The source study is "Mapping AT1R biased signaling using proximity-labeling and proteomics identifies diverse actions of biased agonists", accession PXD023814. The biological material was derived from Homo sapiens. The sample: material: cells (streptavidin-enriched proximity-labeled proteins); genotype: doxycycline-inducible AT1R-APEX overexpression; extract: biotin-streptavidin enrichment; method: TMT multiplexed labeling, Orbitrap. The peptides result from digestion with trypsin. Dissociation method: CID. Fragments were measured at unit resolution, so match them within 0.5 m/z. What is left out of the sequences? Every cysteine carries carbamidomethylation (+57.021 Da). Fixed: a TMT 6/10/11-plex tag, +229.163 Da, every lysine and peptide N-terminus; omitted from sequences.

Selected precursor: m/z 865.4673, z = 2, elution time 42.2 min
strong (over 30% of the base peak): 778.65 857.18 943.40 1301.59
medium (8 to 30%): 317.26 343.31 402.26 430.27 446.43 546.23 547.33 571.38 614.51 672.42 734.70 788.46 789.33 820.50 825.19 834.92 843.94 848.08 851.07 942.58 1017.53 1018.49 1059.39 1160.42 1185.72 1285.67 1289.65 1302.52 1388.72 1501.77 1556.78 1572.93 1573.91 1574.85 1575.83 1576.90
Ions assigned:
y5: 546.23
y7 +IE: 788.46
y9 +ND: 1017.53
b1 +S: 317.26
b2 +L: 430.27
b4 +PS: 614.51
b7 +VND: 942.58
a2: 402.26
Proposed sequence: SLPSVNDIEASVNR [0.90]
Intensity explained: 14% | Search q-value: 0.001 | Organism: Homo sapiens | Neutral mass: 1728.920 Da